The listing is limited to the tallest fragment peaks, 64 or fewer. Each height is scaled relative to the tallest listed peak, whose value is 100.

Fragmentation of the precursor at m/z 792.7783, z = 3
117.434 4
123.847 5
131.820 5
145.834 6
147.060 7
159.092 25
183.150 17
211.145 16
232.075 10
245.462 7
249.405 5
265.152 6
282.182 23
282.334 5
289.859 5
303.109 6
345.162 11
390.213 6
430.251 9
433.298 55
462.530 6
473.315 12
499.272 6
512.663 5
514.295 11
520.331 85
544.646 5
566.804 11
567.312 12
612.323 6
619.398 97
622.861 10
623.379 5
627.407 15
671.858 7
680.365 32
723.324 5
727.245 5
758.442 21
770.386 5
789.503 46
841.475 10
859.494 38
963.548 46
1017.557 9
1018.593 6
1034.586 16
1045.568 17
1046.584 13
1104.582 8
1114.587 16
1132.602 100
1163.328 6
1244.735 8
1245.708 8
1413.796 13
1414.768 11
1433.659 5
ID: [TMT6plex]-IGVGAMTWSPLAC[Propionamide]GIVSGK[TMT6plex]
Confidence: very high
Next best: -
Mods: a TMT 6/10/11-plex tag on the N-terminus, propionamide on C13 and a TMT 6/10/11-plex tag on K19
Calculated monoisotopic mass: 2375.3111 Da
Mass error: +0.8 ppm
Share of listed intensity explained: 72%
Bonds covered: 11 of 18
Protein: Voltage-gated potassium channel subunit beta-2 (Kcnab2, P62482)
Protein positions: 236-254
Species: Mus musculus
Residues the ladder does not order: I1-A5, P10-L11, G14-I15, G18-K19
Peak annotations:
159.092  imm(W)
183.150  PL-CO internal
211.145  PL internal
232.075  C[Propionamide]G internal
282.182  PLA internal
345.162  C[Propionamide]GI internal
433.298  y2+
520.331  y3+
619.398  y4+
622.861  y10++
627.407  b5+
758.442  b6+
789.503  y6+
841.475  b7-H2O+
859.494  b7+
963.548  y7+
1034.586  y8+
1045.568  b8+
1114.587  b9-H2O+
1132.602  b9+
1244.735  y10+
1413.796  b12+

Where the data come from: The sample derives from Mus musculus. Myelin purified from brain by sucrose gradient; acetone precipitation, DTT reduction, acrylamide alkylation, trypsin digestion, TMTsixplex labelling, OFFGEL fractionation (12 fractions), StageTip desalting; Easy-nLC C18 60 min gradient, Orbitrap Velos HCD top10. Sample conditions: material: brain myelin; mixed conditions: wild type and FA2H knockout at 6, 13 and 17 months. The protease here was trypsin. The instrument was LTQ Orbitrap Velos. Charge deconvolution was applied to those fragments whose charge was readable.